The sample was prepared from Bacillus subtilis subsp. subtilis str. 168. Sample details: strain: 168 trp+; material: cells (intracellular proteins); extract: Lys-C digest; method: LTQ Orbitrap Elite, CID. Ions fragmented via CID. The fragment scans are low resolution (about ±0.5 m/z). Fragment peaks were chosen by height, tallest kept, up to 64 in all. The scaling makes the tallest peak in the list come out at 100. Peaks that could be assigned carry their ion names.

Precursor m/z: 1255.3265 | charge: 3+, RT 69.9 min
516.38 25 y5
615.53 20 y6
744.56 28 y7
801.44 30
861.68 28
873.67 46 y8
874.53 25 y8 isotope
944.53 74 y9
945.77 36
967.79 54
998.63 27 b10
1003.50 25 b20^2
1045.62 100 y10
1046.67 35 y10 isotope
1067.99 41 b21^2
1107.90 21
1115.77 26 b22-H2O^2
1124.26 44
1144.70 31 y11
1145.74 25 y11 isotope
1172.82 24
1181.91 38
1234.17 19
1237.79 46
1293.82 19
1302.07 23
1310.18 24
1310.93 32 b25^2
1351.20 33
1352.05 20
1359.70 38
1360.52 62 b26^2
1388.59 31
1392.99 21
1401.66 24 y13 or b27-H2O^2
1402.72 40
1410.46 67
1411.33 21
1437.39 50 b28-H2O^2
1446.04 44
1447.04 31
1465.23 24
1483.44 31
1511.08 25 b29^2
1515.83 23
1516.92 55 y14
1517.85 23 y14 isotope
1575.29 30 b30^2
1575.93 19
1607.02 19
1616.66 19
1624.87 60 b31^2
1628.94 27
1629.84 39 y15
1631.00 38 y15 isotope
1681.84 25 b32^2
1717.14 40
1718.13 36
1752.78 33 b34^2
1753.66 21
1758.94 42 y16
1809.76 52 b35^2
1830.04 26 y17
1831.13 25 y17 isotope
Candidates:
1. LN[Deamidated]GGAMRVPTPNVSLVDLVAELN[Deamidated]QEVTAEEVNAALK	weak
2. LN[Deamidated]GGAMRVPTPNVSLVDLVAELNQ[Deamidated]EVTAEEVNAALK	very weak
3. LN[Deamidated]GGAMRVPTPNVSLVDLVAELNQEVTAEEVNAALK picked at isotope +1	very weak
4. LNGGAMRVPTPN[Deamidated]VSLVDLVAELN[Deamidated]QEVTAEEVNAALK	very weak
Species: Bacillus subtilis